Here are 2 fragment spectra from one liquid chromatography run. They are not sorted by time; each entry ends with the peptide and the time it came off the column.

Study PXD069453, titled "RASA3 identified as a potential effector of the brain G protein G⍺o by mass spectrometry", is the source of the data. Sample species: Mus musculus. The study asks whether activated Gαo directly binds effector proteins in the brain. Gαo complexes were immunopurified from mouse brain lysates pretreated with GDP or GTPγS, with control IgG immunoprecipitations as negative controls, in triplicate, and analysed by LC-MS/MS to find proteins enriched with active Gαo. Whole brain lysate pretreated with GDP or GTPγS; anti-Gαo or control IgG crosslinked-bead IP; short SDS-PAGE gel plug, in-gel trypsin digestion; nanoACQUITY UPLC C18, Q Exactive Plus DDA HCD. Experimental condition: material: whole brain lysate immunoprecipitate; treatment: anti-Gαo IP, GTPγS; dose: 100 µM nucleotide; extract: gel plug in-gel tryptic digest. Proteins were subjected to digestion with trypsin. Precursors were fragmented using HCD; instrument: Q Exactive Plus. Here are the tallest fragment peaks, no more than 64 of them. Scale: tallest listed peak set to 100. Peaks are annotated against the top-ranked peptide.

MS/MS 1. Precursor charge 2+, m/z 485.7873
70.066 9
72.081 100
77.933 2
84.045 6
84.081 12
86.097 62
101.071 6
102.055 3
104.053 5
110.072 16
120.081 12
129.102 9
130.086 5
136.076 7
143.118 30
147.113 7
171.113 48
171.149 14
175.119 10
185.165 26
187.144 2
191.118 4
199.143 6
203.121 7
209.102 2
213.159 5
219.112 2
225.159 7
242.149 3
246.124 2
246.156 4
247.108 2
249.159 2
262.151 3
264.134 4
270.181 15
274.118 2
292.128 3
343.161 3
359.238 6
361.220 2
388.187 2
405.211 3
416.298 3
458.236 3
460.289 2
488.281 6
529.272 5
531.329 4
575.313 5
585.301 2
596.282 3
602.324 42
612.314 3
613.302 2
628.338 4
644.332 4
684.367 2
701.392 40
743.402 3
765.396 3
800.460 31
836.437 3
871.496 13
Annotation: 175.119 = y1 +R, 246.156 = y2 +A, 359.238 = y3 +I, 488.281 = y4 +Q(+0.98), 602.324 = y5 +N, 701.392 = y6 +V, 800.460 = y7 +V, 871.496 = y8 +A, 171.113 = b2 +VA, 270.181 = b3 +V, 585.301 = y5-NH3, 684.367 = y6-NH3, 143.118 = a2, 171.149 = internal-VV-CO, 199.143 = internal-VV, 343.161 = internal-VNQ(+0.98), 72.081 = immonium V, 86.097 = immonium L/I
Peptide: VAVVNQ(+0.98)IAR
Posterior probability: 0.98
Alternative assignments: nothing close
Elution time: 67.8 minutes

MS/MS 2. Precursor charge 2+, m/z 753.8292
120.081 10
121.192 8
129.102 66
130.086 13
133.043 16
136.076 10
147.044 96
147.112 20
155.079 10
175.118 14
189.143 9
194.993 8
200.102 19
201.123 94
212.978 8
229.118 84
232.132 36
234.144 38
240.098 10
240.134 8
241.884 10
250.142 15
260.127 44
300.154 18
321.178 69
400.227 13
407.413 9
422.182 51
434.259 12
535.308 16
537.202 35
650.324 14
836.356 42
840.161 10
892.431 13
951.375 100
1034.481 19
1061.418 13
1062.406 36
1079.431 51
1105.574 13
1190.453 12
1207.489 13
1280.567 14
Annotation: 175.118 = y1 +R, 422.182 = y3 +SC(+57.02), 537.202 = y4 +D, 836.356 = y7 +GEL, 951.375 = y8 +N(+0.98), 1079.431 = y9 +Q, 1207.489 = y10 +Q, 229.118 = b2 +DL, 300.154 = b3 +A, 1061.418 = y9-H2O, 1062.406 = y9-NH3, 1190.453 = y10-NH3, 201.123 = a2, 200.102 = internal-AQ, 133.043 = immonium C(cam)
Peptide: DLAQQN(+0.98)GELDSC(+57.02)R
Posterior probability: 0.99
Alternative assignments: nothing close
Elution time: 54.7 minutes